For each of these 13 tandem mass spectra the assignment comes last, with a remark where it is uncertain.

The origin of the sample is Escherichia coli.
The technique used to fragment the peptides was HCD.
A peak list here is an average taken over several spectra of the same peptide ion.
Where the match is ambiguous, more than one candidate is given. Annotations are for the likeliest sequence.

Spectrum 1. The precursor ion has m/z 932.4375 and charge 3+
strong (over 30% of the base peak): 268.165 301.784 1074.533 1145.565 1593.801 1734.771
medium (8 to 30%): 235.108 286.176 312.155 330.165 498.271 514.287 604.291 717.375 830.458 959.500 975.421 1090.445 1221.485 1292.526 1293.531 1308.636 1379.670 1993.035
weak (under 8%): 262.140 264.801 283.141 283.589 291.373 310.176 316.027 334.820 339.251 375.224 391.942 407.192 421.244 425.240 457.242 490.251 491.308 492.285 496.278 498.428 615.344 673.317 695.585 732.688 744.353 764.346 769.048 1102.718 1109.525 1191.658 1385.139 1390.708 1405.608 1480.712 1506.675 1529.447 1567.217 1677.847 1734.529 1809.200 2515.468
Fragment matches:
| m/z | ion |
|---|---|
| 262.140 | y2 +DK |
| 375.224 | y3 +L |
| 490.251 | y4 +D |
| 604.291 | y5 +N |
| 717.375 | y6 +L |
| 830.458 | y7 +L |
| 959.500 | y8 +E |
| 1074.533 | y9 +D |
| 1145.565 | y10 +A |
Possible peptides:
* EIPQWFIKIT[+79.9663]AY[+79.9663]ADELLNDLDK [probable]

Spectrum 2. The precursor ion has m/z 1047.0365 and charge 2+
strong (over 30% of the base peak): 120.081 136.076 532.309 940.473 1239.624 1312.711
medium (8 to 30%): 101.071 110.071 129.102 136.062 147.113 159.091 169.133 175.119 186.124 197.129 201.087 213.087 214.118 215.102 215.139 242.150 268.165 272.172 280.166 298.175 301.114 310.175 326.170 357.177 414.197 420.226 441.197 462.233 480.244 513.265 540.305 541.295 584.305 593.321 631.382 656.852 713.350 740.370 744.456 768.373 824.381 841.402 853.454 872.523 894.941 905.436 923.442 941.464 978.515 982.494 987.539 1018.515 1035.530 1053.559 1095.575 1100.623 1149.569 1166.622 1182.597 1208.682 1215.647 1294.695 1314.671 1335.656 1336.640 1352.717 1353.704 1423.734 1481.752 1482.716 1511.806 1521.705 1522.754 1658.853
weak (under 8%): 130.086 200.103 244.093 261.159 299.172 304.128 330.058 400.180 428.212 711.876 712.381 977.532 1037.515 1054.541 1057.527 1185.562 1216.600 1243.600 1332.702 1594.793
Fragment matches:
| m/z | ion |
|---|---|
| 147.113 | y1 +K |
| 420.226 | y4 +AMA |
| 978.515 | y10 |
| 1035.530 | y11 +G |
| 1353.704 | y14 +IGF[+0.9840] |
| 1482.716 | y15 +E |
| 982.494 | y20(2+) |
| 201.087 | b2 +EA |
| 740.370 | b7 |
| 853.454 | b8 +I |
| 129.102 | y1-H2O |
| 130.086 | y1-NH3 |
| 1018.515 | y11-NH3 |
| 1335.656 | y14-H2O |
| 1336.640 | y14-NH3 |
| 480.244 | b5-H2O |
| 593.321 | b6-H2O |
| 712.381 | a7 |
| 120.081 | immonium F |
Possible peptides:
* EAPVTLEIGF[+0.9840]GMGASLVAMAK [probable]

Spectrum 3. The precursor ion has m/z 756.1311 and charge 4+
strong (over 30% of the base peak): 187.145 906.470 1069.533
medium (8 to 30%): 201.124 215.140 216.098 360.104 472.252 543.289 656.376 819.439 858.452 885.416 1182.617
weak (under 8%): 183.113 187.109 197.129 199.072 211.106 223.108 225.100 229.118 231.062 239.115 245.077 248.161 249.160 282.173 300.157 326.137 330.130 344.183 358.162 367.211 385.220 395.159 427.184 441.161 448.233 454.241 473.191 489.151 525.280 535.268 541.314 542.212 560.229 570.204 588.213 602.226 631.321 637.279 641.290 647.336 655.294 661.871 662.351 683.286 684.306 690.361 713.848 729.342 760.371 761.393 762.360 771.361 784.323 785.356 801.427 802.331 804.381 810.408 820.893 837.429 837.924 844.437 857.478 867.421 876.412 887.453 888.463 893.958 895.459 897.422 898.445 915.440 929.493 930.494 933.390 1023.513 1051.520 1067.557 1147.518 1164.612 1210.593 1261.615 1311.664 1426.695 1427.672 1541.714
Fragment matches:
| m/z | ion |
|---|---|
| 248.161 | y2 +TK |
| 385.220 | y3 +H |
| 472.252 | y4 +S |
| 543.289 | y5 +A |
| 656.376 | y6 +I |
| 819.439 | y7 +Y |
| 906.470 | y8 +S |
| 1069.533 | y9 +Y |
| 535.268 | y9(2+) |
| 1182.617 | y10 +L |
| 1311.664 | y11 +E |
| 1426.695 | y12 +D |
| 713.848 | y12(2+) |
| 1541.714 | y13 +D |
| 771.361 | y13(2+) |
| 820.893 | y14(2+) +V |
| 885.416 | y15(2+) +E |
| 367.211 | y3-H2O |
| 454.241 | y4-H2O |
| 525.280 | y5-H2O |
| 801.427 | y7-H2O |
| 888.463 | y8-H2O |
| 1051.520 | y9-H2O |
| 1164.612 | y10-H2O |
| 762.360 | y13-H2O(2+) |
| 876.412 | y15-H2O(2+) |
| 330.130 | internal VDD |
| 344.183 | internal TIE |
| 358.162 | internal DEL |
| 360.104 | internal DDE |
| 473.191 | internal DDEL |
Possible peptides:
* TPHWIKM[+15.9949]KTIEVDDELYSYIASHTK [likely]
* TPHW[+15.9949]IKMKTIEVDDELYSYIASHTK [unlikely]
Same sequence; the site is what is uncertain.

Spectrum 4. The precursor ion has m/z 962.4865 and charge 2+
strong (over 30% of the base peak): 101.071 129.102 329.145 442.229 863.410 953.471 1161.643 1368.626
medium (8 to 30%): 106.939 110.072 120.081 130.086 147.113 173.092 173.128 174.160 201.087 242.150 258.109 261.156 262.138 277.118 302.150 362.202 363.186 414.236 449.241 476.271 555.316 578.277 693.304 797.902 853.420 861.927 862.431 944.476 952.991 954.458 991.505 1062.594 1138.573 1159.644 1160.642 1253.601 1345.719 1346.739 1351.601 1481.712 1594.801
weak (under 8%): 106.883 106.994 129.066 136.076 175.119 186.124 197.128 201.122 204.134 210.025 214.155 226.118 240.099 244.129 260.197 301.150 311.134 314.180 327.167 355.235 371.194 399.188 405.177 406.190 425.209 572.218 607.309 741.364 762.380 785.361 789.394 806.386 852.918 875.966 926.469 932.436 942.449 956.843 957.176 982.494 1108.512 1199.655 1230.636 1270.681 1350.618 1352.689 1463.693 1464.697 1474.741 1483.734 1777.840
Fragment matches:
| m/z | ion |
|---|---|
| 147.113 | y1 +K |
| 204.134 | y2 +G |
| 406.190 | y4 +SD |
| 1352.689 | y12 |
| 1594.801 | y15 +QGG |
| 797.902 | y15(2+) |
| 862.431 | y16(2+) +E |
| 201.122 | b2 +SI |
| 1777.840 | b17 |
| 129.102 | y1-H2O |
| 130.086 | y1-NH3 |
| 186.124 | y2-H2O |
| 301.150 | y3-H2O |
| 789.394 | y15-NH3(2+) |
| 853.420 | y16-H2O(2+) |
| 173.128 | a2 |
| 953.471 | prec-H2O(2+) |
| 101.071 | immonium Q |
| 120.081 | immonium F |
Possible peptides:
* SIEQGGTTLKDFLQSDGK [probable]

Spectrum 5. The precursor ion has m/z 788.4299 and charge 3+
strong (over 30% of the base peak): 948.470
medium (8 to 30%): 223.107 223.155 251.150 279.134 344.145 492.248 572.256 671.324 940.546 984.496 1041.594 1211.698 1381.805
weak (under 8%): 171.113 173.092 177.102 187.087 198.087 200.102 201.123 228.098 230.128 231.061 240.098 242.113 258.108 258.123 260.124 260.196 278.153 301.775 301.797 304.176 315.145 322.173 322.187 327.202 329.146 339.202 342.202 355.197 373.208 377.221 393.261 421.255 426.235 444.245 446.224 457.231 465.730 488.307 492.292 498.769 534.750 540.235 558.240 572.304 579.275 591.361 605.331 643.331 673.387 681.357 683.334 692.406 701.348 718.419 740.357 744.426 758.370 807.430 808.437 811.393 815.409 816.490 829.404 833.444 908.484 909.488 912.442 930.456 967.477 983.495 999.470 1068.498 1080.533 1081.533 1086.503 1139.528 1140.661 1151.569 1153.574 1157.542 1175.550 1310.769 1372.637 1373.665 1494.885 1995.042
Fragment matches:
| m/z | ion |
|---|---|
| 260.196 | y2 +LK |
| 488.307 | y4 +LD |
| 673.387 | y6 +GQ |
| 744.426 | y7 +A |
| 940.546 | y9 +PV |
| 1041.594 | y10 +T |
| 1140.661 | y11 +V |
| 1211.698 | y12 +A |
| 1310.769 | y13 +V |
| 1381.805 | y14 +A |
| 1494.885 | y15 +L |
| 171.113 | b2 +AV |
| 540.235 | b6-CH4SO |
Possible peptides:
* AVNGDM[+15.9949]KHLAVAVTPVAGQLDLK [probable]

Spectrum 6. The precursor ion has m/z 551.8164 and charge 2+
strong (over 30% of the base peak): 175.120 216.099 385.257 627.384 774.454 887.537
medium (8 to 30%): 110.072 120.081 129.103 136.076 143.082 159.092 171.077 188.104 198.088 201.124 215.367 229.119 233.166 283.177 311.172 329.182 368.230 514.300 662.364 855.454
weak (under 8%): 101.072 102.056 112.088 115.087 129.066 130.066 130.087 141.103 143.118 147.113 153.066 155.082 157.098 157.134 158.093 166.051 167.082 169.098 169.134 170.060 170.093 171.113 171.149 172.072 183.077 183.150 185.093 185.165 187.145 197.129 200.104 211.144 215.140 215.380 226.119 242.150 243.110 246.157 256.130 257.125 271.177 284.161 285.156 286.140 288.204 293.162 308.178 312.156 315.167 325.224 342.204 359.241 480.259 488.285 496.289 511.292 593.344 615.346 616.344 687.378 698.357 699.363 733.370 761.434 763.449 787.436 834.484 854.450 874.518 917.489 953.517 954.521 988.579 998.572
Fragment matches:
| m/z | ion |
|---|---|
| 175.120 | y1 +R |
| 288.204 | y2 +L |
| 385.257 | y3 +P |
| 514.300 | y4 +E |
| 627.384 | y5 +L |
| 774.454 | y6 +F |
| 887.537 | y7 +I |
| 988.579 | y8 +T |
| 216.099 | b2 +NT |
| 329.182 | b3 +I |
| 158.093 | y1-NH3 |
| 271.177 | y2-NH3 |
| 368.230 | y3-NH3 |
| 496.289 | y4-H2O |
| 198.088 | b2-H2O |
| 311.172 | b3-H2O |
| 312.156 | b3-NH3 |
| 188.104 | a2 |
| 183.150 | internal PL-CO |
| 187.145 | internal TI-CO |
| 197.129 | internal TI-H2O |
| 211.144 | internal PL |
| 215.140 | internal TI |
| 102.056 | immonium E |
| 112.088 | immonium R-NH3 |
| 120.081 | immonium F |
Possible peptides:
* NTIFLEPLR [confident]

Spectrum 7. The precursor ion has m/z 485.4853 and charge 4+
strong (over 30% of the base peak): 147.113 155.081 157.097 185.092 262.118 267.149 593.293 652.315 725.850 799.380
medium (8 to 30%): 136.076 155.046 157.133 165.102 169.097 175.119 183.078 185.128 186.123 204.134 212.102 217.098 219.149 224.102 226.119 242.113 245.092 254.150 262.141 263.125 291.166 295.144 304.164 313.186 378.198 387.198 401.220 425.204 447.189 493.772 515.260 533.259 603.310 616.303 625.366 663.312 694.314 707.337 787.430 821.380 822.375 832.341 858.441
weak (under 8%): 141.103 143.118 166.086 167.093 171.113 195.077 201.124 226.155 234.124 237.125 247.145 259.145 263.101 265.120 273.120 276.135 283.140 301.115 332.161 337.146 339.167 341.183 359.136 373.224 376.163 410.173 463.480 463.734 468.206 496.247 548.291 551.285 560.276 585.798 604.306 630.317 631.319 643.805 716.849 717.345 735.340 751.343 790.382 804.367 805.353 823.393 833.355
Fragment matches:
| m/z | ion |
|---|---|
| 147.113 | y1 +K |
| 204.134 | y2 +G |
| 291.166 | y3 +S |
| 378.198 | y4 +S |
| 515.260 | y5 +H |
| 616.303 | y6 +T |
| 425.204 | y15(4+) |
| 463.734 | y17(4+) +PG |
| 185.092 | b2 +SP |
| 242.113 | b3 +G |
| 341.183 | b4 +V |
| 186.123 | y2-H2O |
| 643.805 | y12-H2O(2+) |
| 224.102 | b3-H2O |
| 157.097 | a2 |
| 313.186 | a4 |
| 254.150 | internal PGV |
| 304.164 | internal GVF |
| 401.220 | internal PGVF |
| 410.173 | internal FFD |
| 548.291 | internal PGVFF |
| 663.312 | internal PGVFFD |
Possible peptides:
* SPGVFFDSDKGK[+58.0055]THSSGK [confident]

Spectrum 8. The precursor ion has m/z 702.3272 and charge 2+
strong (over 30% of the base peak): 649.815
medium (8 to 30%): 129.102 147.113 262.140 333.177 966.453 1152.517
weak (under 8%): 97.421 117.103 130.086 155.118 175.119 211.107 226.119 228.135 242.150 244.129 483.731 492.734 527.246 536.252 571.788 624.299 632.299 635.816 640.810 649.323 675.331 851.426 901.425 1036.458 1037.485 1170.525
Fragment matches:
| m/z | ion |
|---|---|
| 147.113 | y1 +K |
| 262.140 | y2 +D |
| 333.177 | y3 +A |
| 675.331 | y6 +IND |
| 901.425 | y8 +PE |
| 228.135 | b2 +VQ |
| 129.102 | y1-H2O |
| 130.086 | y1-NH3 |
| 244.129 | y2-H2O |
| 211.107 | b2-NH3 |
Possible peptides:
* VQSM[+57.0215]PEINDADK [confident]

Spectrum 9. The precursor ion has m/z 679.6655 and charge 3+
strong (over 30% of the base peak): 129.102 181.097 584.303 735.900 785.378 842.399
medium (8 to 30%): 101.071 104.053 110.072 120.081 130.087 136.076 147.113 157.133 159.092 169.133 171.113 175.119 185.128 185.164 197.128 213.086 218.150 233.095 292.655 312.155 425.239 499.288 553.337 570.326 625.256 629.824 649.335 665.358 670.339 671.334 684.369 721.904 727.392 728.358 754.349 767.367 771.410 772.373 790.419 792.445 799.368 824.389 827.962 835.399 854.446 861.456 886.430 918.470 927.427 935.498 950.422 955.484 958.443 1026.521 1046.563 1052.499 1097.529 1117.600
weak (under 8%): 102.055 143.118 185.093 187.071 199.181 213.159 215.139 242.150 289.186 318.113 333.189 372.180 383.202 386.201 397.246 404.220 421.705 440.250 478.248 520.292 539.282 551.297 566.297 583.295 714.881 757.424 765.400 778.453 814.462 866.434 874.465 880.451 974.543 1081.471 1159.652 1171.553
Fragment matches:
| m/z | ion |
|---|---|
| 175.119 | y1 +R |
| 333.189 | y3 +GT |
| 404.220 | y4 +A |
| 551.297 | y5 +F |
| 767.367 | y7 +SE |
| 866.434 | y8 +V |
| 1052.499 | y10 +GE |
| 583.295 | b7 |
| 854.446 | b10 +LSA |
| 1171.553 | b13 +MGE |
| 765.400 | b9-H2O |
| 383.202 | b9-H2O(2+) |
| 102.055 | immonium E |
| 104.053 | immonium M |
| 120.081 | immonium F |
Possible peptides:
* RGSGPAGLSAMGEVSEFAGTR [probable]

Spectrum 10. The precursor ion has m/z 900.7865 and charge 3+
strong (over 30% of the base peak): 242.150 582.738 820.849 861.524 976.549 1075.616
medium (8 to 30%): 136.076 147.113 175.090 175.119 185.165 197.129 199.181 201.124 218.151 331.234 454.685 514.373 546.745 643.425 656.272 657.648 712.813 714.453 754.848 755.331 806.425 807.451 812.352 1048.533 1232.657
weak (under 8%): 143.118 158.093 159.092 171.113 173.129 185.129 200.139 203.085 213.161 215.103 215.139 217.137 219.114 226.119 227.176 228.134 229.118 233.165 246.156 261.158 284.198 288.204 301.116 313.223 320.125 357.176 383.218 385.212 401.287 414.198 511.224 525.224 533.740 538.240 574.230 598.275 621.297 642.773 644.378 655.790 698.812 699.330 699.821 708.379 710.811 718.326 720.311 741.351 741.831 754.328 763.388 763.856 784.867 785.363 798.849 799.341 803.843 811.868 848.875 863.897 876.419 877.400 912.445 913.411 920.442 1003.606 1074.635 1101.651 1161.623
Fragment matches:
| m/z | ion |
|---|---|
| 175.119 | y1 +R |
| 288.204 | y2 +L |
| 401.287 | y3 +L |
| 514.373 | y4 +L |
| 714.453 | y6 +AE |
| 861.524 | y7 +F |
| 976.549 | y8 +D |
| 1075.616 | y9 +V |
| 158.093 | y1-NH3 |
| 242.150 | internal AGL |
| 385.212 | internal GLVD |
| 136.076 | immonium Y |
Possible peptides:
* VYQAYQEAC[+57.0215]DRAGLVDFAELLLR [probable]

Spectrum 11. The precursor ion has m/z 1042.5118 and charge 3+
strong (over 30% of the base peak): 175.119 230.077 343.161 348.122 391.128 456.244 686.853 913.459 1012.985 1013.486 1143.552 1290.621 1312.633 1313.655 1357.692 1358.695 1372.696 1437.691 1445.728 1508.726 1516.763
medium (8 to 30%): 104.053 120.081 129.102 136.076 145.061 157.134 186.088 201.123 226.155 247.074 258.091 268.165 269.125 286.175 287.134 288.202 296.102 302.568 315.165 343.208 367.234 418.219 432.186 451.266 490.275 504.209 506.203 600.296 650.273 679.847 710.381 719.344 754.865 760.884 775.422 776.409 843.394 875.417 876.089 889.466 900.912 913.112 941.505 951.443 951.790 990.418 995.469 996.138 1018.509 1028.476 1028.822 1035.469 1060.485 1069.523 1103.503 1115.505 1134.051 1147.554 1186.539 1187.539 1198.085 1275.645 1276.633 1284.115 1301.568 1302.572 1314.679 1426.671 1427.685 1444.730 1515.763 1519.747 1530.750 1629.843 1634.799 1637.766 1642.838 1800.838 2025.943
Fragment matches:
| m/z | ion |
|---|---|
| 175.119 | y1 +R |
| 288.202 | y2 +L |
| 451.266 | y3 +Y |
| 843.394 | y6 +NYD |
| 1028.476 | y8 +GQ |
| 1115.505 | y9 +S |
| 1186.539 | y10 +A |
| 1301.568 | y11 +D |
| 286.175 | b3 +AIT |
| 268.165 | b3-H2O |
| 367.234 | b4-H2O |
| 157.134 | a2 |
| 136.076 | immonium Y |
| 1187.539 | y10 13C |
| 1302.572 | y11 13C |
Possible peptides:
* AITVLDLNQLVLC[+57.0215]QNEDASGQNYDYLR [probable]

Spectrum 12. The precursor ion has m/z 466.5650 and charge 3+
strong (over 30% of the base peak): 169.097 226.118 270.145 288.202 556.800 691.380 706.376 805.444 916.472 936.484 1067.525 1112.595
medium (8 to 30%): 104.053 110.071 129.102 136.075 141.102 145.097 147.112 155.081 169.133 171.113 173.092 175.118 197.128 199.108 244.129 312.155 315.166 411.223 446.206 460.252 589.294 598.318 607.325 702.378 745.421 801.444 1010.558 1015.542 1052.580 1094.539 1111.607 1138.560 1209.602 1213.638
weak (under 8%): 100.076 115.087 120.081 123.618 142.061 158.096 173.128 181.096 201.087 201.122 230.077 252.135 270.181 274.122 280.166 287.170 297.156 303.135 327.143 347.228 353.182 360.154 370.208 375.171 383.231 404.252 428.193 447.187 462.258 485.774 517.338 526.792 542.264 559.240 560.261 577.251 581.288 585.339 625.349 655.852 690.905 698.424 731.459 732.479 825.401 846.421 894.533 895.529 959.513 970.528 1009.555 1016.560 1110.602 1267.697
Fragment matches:
| m/z | ion |
|---|---|
| 147.112 | y1 +K |
| 347.228 | y3 +SI |
| 462.258 | y4 +D |
| 706.376 | y6 +PF |
| 805.444 | y7 +V |
| 542.264 | y9(2+) +MM[+15.9949] |
| 173.092 | b2 +AT |
| 244.129 | b3 +A |
| 315.166 | b4 +A |
| 446.206 | b5 +M |
| 129.102 | y1-H2O |
| 155.081 | b2-H2O |
| 226.118 | b3-H2O |
| 297.156 | b4-H2O |
| 428.193 | b5-H2O |
| 145.097 | a2 |
| 287.170 | a4 |
| 274.122 | internal AAM |
| 360.154 | internal PFD |
| 375.171 | internal TAAM |
| 447.187 | internal PFDS |
| 104.053 | immonium M |
| 120.081 | immonium F |
Possible peptides:
* ATAAMM[+15.9949]VPFDSIK [probable]
* ATAAM[+15.9949]MVPFDSIK [unlikely]
Same sequence; the site is what is uncertain.

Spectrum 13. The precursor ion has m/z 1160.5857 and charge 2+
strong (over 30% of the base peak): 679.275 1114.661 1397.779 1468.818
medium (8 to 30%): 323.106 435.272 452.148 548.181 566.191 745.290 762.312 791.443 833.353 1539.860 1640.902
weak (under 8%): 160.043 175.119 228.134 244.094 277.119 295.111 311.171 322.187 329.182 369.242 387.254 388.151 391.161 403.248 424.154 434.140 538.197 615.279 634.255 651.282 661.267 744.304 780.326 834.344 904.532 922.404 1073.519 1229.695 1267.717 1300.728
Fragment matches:
| m/z | ion |
|---|---|
| 175.119 | y1 +R |
| 322.187 | y2 +F |
| 435.272 | y3 +L |
| 791.443 | y7 |
| 904.532 | y8 +L |
| 1114.661 | y10 +PI |
| 1229.695 | y11 +D |
| 1300.728 | y12 +A |
| 1397.779 | y13 +P |
| 1468.818 | y14 +A |
| 1539.860 | y15 +A |
| 1640.902 | y16 +T |
| 834.344 | b7-H2O |
| 228.134 | internal NI |
| 244.094 | internal EN |
| 311.171 | internal AAPA |
| 329.182 | internal NIT |
Possible peptides:
* MF[+44.9851]ENITAAPADPILGLADLFR [confident]